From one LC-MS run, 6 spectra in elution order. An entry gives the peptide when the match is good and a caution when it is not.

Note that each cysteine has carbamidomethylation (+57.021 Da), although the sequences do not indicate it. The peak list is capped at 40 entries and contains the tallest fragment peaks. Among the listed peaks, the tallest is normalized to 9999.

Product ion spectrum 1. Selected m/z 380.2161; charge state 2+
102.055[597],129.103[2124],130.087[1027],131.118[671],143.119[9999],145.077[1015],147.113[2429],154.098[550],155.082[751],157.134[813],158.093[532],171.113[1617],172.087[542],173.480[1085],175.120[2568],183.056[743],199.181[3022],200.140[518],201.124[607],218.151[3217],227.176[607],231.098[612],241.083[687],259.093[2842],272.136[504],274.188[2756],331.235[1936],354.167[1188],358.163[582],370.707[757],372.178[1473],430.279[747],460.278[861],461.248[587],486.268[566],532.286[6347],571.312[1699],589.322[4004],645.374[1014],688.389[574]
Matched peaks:
147.113: y1 +K
218.151: y2 +A
331.235: y3 +L
460.278: y4 +E
589.322: y5 +E
688.389: y6 +V
171.113: b2 +AV
129.103: y1-H2O
130.087: y1-NH3
200.140: y2-H2O
201.124: y2-NH3
571.312: y5-H2O
143.119: a2
231.098: int EE-CO
241.083: int EE-H2O
259.093: int EE
354.167: int EEL-H2O
358.163: int VEE
372.178: int EEL
102.055: imm E
Ranking:
#1 AVEELAK (prob. 98%)

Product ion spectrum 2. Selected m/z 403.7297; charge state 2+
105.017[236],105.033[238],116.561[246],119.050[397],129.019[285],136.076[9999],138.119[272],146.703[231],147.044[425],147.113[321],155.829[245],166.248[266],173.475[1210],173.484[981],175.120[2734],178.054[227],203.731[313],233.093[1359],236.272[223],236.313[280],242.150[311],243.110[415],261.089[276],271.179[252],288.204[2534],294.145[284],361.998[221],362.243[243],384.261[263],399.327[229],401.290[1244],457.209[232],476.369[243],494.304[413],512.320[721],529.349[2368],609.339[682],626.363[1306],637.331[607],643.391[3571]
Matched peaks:
175.120: y1 +R
529.349: y5
643.391: y6 +N
512.320: y5-NH3
626.363: y6-NH3
261.089: b2-NH3
242.150: int GLA
136.076: imm Y
Ranking:
#1 YNIGLAR (prob. 40%)

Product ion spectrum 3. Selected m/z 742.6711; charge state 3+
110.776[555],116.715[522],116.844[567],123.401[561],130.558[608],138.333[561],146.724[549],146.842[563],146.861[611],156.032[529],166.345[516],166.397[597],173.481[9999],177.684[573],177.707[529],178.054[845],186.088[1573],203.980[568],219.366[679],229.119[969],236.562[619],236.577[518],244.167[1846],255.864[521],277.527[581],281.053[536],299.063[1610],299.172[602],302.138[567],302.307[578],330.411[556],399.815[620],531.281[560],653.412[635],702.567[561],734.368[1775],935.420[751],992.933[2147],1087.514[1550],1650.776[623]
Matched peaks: -
Ranking: no reliable match

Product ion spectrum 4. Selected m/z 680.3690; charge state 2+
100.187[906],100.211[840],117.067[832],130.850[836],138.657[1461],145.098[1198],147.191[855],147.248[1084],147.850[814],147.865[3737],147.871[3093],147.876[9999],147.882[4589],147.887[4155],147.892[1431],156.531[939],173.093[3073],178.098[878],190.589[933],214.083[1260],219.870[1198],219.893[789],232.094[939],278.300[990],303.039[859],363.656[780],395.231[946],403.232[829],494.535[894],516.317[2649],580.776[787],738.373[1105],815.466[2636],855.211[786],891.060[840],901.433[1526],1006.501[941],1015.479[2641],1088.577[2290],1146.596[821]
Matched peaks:
516.317: y5
901.433: b8
Ranking:
#1 CKLAELEGALQK (prob. 35%)

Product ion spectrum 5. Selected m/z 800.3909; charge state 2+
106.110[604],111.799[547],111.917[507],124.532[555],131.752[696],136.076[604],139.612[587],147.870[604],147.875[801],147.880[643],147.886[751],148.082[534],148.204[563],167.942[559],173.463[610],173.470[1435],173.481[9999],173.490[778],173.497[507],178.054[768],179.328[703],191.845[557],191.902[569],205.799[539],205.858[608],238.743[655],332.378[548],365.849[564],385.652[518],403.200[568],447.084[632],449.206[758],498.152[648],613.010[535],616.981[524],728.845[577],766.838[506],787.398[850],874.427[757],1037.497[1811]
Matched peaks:
787.398: y7
874.427: y8 +S
1037.497: y9 +Y
449.206: b4
136.076: imm Y
Ranking:
#1 YGLDIYSPLTDEGR isolated at M+1 (prob. 85%)

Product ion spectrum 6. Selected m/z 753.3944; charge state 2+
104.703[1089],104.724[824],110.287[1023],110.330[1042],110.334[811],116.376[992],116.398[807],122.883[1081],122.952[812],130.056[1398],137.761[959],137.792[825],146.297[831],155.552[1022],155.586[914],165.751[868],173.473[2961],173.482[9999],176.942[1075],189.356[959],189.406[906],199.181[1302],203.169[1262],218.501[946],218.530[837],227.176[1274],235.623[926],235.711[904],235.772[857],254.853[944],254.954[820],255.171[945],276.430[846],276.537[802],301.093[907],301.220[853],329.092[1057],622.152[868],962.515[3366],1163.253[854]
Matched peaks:
962.515: y7
227.176: b2 +LL
199.181: a2
Ranking:
#1 LLMADPYWQQLK (prob. 50%)

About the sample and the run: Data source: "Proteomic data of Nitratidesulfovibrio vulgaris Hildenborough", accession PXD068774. Species: Nitratidesulfovibrio vulgaris str. Hildenborough. Cell pellets freeze-thaw lysed, deoxycholate, DTT/IAA, in-solution trypsin digestion, BSA spike, C18 ziptip desalting; nanoLC C18 120-min gradient, Orbitrap Fusion positive mode, CID MS2 in ion trap, label-free. The sample: strain: Hildenborough DSM 644; material: whole cell pellet; treatment: no sulfamethoxazole; dose: 0 µM; medium: hydrogen, acetate, sulfate; time: day 31, late stationary phase; extract: tryptic digest of crude extract. The protease used was trypsin. Instrument: Orbitrap Fusion (fragmentation by HCD).